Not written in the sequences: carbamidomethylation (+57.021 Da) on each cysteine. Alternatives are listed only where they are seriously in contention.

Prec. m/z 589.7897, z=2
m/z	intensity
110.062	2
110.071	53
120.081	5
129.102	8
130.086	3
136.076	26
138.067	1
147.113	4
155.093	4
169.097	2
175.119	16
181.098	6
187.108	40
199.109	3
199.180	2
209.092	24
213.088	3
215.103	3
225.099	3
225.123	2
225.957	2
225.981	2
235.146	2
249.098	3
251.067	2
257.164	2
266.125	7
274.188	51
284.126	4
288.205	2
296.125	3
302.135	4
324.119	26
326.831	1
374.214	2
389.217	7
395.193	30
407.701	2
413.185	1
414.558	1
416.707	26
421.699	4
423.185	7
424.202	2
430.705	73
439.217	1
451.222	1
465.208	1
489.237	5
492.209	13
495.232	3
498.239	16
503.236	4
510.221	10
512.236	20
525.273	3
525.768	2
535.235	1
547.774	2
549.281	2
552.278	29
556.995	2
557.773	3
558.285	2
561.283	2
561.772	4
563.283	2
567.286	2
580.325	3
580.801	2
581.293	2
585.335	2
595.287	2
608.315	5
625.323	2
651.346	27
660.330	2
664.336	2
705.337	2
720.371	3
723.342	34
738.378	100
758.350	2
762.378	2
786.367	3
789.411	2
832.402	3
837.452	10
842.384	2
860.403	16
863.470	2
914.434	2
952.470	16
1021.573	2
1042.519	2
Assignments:
175.12: y1
274.19: y2
389.22: y3
552.28: y4
651.35: y5
738.38: y6
837.45: y7
952.47: y8
525.27: y9(2+)
257.16: y2-NH3
720.37: y6-H2O
209.09: b2-H2O
324.12: b3-H2O
423.19: b4-H2O
510.22: b5-H2O
199.11: a2
169.10: internal VS-H2O
187.11: internal VS
213.09: internal PD
215.10: internal DV
284.13: internal DVS-H2O
302.14: internal DVS
136.08: imm Y
Assignment: EPDVSVYDVR (99%)
Modified residues: none; Elemental formula: C51H79N13O19; Backbone bonds with an ion: 9 of 9; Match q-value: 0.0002; Stretches of unproven order: none

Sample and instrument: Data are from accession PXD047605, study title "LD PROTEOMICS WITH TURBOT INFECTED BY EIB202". The specimen is from Scophthalmus maximus. Experimental condition: material: liver lipid droplets; time: 48 hours post-injection; treatment: PBS injection (control). enzyme=trypsin. Precursors were fragmented using HCD; instrument: Q Exactive HF.